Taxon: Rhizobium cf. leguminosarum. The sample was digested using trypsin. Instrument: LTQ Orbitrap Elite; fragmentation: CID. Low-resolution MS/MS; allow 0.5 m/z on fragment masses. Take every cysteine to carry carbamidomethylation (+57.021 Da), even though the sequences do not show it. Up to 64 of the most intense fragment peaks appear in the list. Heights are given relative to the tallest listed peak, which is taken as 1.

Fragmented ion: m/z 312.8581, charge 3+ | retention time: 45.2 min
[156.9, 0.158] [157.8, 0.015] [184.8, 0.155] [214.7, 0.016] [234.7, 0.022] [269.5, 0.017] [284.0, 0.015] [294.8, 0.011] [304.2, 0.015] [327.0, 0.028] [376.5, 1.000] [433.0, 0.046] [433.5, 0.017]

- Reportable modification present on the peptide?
  No, nothing to report.

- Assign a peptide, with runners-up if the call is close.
  AIVDILHR - 99%

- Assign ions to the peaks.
  m/z 156.9: y(2)²⁺
m/z 376.5: y(6)²⁺
m/z 184.8: b(2)

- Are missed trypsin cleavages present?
  It has none.

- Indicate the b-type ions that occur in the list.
  b2.

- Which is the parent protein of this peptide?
  Aldehyde dehydrogenase (A4U53_02900, A0A179BSX8, Rhizobium leguminosarum), residues 182 to 189 (not unique: other genes encoding it, 11).